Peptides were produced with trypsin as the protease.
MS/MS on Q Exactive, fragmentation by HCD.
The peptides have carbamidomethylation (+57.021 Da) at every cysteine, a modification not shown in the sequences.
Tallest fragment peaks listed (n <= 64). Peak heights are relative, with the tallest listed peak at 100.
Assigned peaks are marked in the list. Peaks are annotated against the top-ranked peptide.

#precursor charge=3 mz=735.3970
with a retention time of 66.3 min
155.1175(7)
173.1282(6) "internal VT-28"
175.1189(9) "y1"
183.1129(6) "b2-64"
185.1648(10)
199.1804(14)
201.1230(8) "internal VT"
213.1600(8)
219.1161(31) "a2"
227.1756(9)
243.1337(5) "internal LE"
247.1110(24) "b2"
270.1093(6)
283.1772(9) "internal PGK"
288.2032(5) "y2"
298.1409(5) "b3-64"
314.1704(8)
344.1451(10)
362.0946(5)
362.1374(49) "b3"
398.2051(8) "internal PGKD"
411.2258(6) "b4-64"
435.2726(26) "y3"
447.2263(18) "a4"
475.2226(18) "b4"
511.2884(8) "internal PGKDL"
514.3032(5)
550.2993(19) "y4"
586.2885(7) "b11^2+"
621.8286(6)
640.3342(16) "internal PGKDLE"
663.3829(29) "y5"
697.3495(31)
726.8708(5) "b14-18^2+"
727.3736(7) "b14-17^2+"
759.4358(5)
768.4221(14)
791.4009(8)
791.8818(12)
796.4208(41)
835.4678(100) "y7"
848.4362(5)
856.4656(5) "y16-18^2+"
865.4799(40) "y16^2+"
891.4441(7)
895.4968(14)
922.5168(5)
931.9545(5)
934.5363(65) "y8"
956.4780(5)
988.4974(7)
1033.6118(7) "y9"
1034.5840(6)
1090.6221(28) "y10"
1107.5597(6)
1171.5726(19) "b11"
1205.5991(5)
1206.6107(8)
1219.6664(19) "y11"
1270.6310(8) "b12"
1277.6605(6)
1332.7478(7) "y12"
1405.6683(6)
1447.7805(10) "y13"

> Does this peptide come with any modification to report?
Reportable modification: yes; oxidation on M1.

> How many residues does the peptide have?
20 residues.

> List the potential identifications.
* M[Oxidation]VDIPGKDLEGVVTAIDFLR - 0.99

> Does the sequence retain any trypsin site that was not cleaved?
1 skipped, after K7.

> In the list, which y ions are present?
y1, y2, y3, y4, y5, y7, y8, y9, y10, y11, y12, y13 and y16.

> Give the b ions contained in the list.
b2, b3, b4, b11 and b12.